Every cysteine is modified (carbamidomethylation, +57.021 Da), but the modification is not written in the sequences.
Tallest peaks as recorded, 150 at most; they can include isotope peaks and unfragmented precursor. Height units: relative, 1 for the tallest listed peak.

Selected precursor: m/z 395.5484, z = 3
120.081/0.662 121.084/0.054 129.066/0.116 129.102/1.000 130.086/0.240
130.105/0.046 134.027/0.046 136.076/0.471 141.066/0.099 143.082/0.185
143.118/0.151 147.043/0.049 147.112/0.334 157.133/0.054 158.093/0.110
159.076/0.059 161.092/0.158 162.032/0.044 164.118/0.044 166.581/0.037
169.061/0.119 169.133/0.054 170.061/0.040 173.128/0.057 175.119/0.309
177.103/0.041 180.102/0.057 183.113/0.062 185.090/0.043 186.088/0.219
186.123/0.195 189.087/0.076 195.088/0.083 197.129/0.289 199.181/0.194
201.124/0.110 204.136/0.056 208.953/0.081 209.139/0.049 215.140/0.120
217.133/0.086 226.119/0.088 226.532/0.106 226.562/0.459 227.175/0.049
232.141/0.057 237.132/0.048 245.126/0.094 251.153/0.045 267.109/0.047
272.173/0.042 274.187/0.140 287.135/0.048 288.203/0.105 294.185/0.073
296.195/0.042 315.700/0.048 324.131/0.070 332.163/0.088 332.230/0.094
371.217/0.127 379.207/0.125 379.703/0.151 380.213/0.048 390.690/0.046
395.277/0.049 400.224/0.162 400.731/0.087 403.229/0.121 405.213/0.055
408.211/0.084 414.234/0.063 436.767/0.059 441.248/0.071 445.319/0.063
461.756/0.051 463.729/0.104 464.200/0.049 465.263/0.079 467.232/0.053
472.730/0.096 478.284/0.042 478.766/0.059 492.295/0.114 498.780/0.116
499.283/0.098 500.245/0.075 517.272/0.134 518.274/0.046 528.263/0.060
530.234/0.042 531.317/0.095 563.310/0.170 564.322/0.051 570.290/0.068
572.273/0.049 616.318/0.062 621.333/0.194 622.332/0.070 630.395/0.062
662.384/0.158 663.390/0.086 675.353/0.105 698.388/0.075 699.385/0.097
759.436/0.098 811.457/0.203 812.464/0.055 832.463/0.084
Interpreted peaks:
147.11: y1 +K
294.19: y2 +F
441.25: y3 +F
570.29: y4 +E
698.39: y5 +K
498.78: y8++ +GQL
189.09: b2 +ST
129.10: y1-H2O
130.09: y1-NH3
461.76: y7-NH3++
161.09: a2
120.08: F immonium
121.08: F immonium 13C
130.11: y1-H2O 13C
499.28: y8++ 13C
Candidates:
* STGQLKEFFK [high, 99%]
Modified residues: none; Chemical formula: C55H85N13O16; Calculated monoisotopic mass: 1183.6237 Da; Explained intensity: 25%; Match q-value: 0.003; Species: Fervidobacterium pennivorans

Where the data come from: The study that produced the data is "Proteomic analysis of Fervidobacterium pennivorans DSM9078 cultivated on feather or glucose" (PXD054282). Organism: Fervidobacterium pennivorans DSM 9078. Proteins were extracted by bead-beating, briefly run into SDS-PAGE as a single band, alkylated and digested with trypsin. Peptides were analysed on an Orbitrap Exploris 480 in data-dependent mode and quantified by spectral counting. Experimental condition: strain: DSM 9078; genome: CP003260. The protease used was trypsin. MS instrument: Orbitrap Exploris 480.